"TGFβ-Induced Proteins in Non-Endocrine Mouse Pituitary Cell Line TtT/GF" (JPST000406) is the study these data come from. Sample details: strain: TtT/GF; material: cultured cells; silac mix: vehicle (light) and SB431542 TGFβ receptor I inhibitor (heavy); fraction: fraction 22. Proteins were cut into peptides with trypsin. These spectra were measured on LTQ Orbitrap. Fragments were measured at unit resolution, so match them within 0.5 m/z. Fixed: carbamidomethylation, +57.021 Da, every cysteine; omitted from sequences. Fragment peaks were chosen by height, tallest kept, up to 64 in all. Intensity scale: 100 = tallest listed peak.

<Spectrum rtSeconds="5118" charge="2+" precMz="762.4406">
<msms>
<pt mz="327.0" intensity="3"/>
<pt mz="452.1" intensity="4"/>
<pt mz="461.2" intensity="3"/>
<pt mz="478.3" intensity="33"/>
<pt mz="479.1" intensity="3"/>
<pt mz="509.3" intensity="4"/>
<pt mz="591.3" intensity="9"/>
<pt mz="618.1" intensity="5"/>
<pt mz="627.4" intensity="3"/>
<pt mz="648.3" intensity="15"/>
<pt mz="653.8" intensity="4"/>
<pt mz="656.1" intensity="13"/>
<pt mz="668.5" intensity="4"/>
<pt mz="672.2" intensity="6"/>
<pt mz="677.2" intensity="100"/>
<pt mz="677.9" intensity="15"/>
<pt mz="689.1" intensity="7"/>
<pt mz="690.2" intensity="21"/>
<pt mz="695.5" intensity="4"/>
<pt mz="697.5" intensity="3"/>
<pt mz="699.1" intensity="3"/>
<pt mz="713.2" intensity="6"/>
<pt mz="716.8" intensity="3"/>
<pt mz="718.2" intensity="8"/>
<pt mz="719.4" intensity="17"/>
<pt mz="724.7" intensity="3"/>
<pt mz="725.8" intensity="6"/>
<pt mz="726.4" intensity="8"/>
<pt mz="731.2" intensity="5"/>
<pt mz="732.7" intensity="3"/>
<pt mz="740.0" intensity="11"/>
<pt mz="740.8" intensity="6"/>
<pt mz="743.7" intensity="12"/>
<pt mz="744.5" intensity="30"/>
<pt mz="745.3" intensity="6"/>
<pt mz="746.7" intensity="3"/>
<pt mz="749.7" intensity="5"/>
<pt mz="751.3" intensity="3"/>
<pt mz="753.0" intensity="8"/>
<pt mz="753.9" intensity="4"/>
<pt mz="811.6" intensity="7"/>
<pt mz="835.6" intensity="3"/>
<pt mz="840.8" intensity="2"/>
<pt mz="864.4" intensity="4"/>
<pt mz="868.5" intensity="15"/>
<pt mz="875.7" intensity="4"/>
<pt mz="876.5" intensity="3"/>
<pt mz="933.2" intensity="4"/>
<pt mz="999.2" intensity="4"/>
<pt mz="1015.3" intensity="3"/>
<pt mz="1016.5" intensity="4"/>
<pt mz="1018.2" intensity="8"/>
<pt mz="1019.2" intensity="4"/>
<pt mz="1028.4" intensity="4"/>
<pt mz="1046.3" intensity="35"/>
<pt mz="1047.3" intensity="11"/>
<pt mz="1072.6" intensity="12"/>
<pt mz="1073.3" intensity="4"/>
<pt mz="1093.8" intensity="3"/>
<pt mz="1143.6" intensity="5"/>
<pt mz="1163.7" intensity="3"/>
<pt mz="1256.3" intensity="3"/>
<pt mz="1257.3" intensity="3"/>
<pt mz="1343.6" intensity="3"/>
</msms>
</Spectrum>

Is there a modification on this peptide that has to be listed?
Yes. Reportable: a heavy SILAC label on R15.

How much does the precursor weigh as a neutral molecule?
1522.867 Da = 2 × (m/z − 1.00728).

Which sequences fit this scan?
AVPLAGFGYGLPISR[Label:13C(6)]
How sure: firm, 99%

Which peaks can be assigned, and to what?
b5 452.1
y4-NH3 461.2
y4 478.3
y4 isotope 479.1
b6 509.3
y5 591.3
y6 648.3
y13++ 677.2
b8 713.2
y8 868.5
b11 1046.3
b11 isotope 1047.3
y10 1072.6
b14 1343.6

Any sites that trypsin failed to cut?
Count: 0.